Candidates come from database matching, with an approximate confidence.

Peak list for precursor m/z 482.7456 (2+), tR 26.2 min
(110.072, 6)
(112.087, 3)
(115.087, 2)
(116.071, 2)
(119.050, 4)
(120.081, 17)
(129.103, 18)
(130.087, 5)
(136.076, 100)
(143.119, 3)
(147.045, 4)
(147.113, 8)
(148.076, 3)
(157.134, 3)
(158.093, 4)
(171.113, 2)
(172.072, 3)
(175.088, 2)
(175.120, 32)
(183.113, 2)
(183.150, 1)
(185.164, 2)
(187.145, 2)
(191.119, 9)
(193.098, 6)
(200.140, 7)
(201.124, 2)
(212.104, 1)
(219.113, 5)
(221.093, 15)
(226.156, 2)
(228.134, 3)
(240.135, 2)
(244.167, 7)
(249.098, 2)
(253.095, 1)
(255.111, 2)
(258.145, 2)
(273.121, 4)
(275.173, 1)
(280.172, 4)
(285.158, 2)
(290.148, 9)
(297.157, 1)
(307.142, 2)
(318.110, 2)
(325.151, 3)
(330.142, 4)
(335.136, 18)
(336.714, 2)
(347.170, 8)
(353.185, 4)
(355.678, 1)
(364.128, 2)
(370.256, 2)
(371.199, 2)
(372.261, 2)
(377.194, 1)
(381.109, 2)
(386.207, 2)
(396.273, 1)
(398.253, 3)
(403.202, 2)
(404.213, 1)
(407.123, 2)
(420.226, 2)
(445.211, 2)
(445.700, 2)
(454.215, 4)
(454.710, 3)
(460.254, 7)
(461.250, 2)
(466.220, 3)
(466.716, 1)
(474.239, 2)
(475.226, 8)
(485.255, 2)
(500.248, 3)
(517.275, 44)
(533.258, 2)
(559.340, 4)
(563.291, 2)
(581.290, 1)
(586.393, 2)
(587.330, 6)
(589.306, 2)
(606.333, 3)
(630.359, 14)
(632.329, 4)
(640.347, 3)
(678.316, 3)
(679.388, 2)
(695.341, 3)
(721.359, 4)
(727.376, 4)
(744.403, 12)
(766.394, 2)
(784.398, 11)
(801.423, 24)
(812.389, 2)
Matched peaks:
* 175.120 = y1 +R
* 290.148 = y2 +D
* 347.170 = y3 +G
* 460.254 = y4 +L
* 517.275 = y5 +G
* 630.359 = y6 +L
* 744.403 = y7 +N
* 801.423 = y8 +G
* 221.093 = b2 +YG
* 335.136 = b3 +N
* 158.093 = y1-NH3
* 273.121 = y2-NH3
* 330.142 = y3-NH3
* 500.248 = y5-NH3
* 727.376 = y7-NH3
* 784.398 = y8-NH3
* 318.110 = b3-NH3
* 193.098 = a2
* 307.142 = a3
* 474.239 = prec-NH3++
* 143.119 = internal LG-CO
* 171.113 = internal LG
* 172.072 = internal GN
* 200.140 = internal NL-CO
* 228.134 = internal NL
* 285.158 = internal GNL
* 112.087 = imm. R-NH3
* 136.076 = imm. Y
Candidate peptides:
#1 YGNLGLGDR 0.99
Theoretical neutral mass: 963.4774 Da
Precursor error: -0.8 ppm
Share of listed intensity explained: 61%
Bond coverage: 8 of 8

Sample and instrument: Proteolytic enzyme: trypsin. Precursors were fragmented using HCD.